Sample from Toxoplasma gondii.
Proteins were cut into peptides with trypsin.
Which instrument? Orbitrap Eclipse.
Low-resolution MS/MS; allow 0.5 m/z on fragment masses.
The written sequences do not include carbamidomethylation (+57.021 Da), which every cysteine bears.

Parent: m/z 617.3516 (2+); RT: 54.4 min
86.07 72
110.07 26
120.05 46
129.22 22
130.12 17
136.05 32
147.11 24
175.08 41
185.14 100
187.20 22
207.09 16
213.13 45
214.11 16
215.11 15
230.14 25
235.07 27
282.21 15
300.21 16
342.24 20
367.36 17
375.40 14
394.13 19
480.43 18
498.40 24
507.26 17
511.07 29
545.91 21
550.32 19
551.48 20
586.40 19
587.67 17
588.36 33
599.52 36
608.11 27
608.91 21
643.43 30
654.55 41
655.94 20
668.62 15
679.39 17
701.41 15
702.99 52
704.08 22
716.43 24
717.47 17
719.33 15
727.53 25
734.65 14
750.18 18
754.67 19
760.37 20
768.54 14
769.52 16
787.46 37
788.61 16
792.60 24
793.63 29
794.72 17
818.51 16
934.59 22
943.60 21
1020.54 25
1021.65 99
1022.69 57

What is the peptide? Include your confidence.
LVSFAQTALQR, probability 0.99

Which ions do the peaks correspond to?
175.08	y1
588.36	y5
716.43	y6
787.46	y7
934.59	y8
1021.65	y9
213.13	b2
300.21	b3
818.51	b8
282.21	b3-H2O
185.14	a2
120.05	imm(F)
788.61	y7 iso1
1022.69	y9 iso1

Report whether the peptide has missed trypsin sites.
Zero.